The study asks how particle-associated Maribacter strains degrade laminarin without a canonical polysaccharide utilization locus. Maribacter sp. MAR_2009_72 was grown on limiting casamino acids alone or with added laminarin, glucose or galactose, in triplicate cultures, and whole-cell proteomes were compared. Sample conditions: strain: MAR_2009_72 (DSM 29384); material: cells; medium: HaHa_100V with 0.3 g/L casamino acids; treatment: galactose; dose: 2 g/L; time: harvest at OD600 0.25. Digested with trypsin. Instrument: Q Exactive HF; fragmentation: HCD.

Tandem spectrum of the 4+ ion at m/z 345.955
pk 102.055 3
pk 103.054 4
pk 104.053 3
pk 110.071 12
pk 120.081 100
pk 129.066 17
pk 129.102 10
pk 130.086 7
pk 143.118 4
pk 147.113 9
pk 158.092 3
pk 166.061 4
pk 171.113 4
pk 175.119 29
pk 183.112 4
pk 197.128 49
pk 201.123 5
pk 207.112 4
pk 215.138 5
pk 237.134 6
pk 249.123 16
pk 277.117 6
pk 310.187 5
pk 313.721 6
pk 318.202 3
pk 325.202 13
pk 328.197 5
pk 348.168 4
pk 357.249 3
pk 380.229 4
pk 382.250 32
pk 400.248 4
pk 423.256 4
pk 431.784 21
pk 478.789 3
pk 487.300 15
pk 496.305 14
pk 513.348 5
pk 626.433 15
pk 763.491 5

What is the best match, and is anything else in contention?
EIFEVHLRPIK
Match confidence: very strong, 99%

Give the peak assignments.
147.113,y(1)
357.249,y(3)
513.348,y(4)
626.433,y(5)
313.721,y(5)^2
763.491,y(6)
382.250,y(6)^2
431.784,y(7)^2
496.305,y(8)^2
380.229,y(9)^3
129.102,y(1)-H2O
130.086,y(1)-NH3
487.300,y(8)-H2O^2
102.055,a(1)
215.138,a(2)
237.134,internal VH
249.123,internal FE-CO
277.117,internal FE
110.071,imm(H)
120.081,imm(F)

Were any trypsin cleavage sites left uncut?
The peptide contains none.